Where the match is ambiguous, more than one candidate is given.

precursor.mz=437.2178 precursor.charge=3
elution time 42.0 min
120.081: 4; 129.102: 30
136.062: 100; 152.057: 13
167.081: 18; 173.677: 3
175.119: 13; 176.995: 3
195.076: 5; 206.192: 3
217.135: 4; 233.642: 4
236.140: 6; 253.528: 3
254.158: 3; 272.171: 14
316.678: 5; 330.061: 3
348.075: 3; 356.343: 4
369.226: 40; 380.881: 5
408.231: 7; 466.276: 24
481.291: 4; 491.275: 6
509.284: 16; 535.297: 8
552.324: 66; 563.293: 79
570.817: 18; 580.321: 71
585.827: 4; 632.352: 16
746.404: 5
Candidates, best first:
1. APRPSAPS[Phospho]PPPR, 99%
Modifications: phosphorylation on S8
Molecular formula: C54H89N18O18P
Precursor error: -1.8 ppm
Intensity explained: 63%
Protein: LysM and putative peptidoglycan-binding domain-containing protein 2 (LYSMD2, Q8IV50)
Position in protein: 17-28
Taxon: Homo sapiens
Observed mass: 1308.632 Da
Stretches of unproven order: A1-S5, P7-S8
Assignments: 563.293 b6-NH3 | 580.321 b6 | 552.324 a6 | 369.226 y3 | 466.276 y4 | 570.817 y11-H3PO4²⁺ | 632.352 y6-H3PO4 | 509.284 b5 | 272.171 y2 | 175.119 y1 | 535.297 y5-H3PO4 | 491.275 b5-H2O | 316.678 y6-H3PO4²⁺ | 481.291 a5 | 233.642 y4²⁺ | 254.158 y2-H2O

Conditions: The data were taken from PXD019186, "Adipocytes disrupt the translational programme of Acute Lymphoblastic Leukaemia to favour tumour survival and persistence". The sample under study is from Homo sapiens. The sample: strain: Nalm-6; material: leukaemia cells isolated from co-culture; health: acute lymphoblastic leukaemia; medium: RPMI 1640 with 10% FBS; extract: phosphopeptides (TiO2 enrichment). The protein sample was treated with trypsin for digestion. Measured on Q Exactive.